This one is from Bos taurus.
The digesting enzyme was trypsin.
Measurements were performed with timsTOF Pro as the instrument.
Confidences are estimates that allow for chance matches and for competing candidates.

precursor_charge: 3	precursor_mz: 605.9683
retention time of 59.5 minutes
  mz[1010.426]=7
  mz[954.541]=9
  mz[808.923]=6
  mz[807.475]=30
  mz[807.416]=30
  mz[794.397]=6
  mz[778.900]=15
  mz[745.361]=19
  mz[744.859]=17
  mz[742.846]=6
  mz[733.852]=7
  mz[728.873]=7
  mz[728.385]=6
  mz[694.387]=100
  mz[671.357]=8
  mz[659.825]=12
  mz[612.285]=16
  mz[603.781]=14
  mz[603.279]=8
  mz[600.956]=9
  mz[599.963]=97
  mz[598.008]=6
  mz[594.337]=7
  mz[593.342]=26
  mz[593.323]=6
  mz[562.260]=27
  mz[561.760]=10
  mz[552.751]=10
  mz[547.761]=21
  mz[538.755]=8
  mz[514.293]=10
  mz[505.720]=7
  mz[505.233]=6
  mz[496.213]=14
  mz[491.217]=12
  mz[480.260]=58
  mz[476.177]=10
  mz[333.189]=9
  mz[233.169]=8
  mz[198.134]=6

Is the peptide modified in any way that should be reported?
The answer is yes: oxidation on W1.

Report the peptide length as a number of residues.
Residue count: 15.

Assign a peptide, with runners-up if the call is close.
W[+15.9949]GTDEEKFITIFGTR
Certainty: 90%
Other possibilities: nothing close

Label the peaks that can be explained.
{"333.189": "y3 +GTR", "480.260": "y4 +F", "593.342": "y5 +I", "694.387": "y6 +T", "807.475": "y7 +I", "954.541": "y8 +F", "728.385": "y12++", "778.900": "y13++ +T", "807.416": "y14++ +G", "476.177": "b4", "561.760": "b9++", "612.285": "b10++ +T", "496.213": "b8-H2O++", "552.751": "b9-H2O++", "603.279": "b10-H2O++", "659.825": "b11-H2O++", "733.852": "b12-NH3++", "599.963": "parent-H2O+++"}